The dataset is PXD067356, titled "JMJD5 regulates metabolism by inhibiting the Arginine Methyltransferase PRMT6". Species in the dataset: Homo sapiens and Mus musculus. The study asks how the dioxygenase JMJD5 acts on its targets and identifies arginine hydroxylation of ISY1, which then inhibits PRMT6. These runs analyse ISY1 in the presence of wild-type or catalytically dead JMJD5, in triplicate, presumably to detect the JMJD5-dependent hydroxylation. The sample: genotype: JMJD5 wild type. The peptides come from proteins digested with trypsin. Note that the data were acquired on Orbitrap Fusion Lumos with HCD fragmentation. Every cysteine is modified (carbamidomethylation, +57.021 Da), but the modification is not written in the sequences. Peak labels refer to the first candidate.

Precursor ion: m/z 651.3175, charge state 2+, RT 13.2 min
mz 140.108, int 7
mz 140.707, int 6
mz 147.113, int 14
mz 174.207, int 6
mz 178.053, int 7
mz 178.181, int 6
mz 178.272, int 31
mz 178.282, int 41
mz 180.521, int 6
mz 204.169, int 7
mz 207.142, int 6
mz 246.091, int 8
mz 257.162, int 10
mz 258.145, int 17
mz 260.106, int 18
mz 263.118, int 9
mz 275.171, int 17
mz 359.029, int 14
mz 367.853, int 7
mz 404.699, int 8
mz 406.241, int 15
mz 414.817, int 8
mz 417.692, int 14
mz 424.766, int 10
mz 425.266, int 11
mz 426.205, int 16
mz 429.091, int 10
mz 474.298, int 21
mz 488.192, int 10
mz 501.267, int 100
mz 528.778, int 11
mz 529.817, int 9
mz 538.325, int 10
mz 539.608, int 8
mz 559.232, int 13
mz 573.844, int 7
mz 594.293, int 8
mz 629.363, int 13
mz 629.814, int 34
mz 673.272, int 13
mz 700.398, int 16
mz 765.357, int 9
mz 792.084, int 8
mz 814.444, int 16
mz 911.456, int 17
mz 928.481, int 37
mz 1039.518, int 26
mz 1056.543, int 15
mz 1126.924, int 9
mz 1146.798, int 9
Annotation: 147.113 [y1 +K], 275.171 [y2 +Q], 501.267 [y4 +PE], 629.363 [y5 +K], 700.398 [y6 +A], 814.444 [y7 +N], 928.481 [y8 +N], 1056.543 [y9 +Q], 528.778 [y9^2+], 594.293 [y10^2+ +M], 246.091 [b2 +[Carbamyl]-AM], 488.192 [b4 +QN], 673.272 [b6 +NA], 257.162 [y2-H2O], 258.145 [y2-NH3], 911.456 [y8-NH3], 1039.518 [y9-NH3], 260.106 [internal MQ]
Best match: [Carbamyl]-AMQNNAKPEQK
Conf.: 0.90
Mass error: +0.8 ppm
Intensity explained: 49%
Backbone bonds with an ion: 9 of 10
Source protein: Proteasomal ubiquitin receptor ADRM1 (ADRM1, Q16186)
Species: Homo sapiens
Measured neutral mass: 1300.620 Da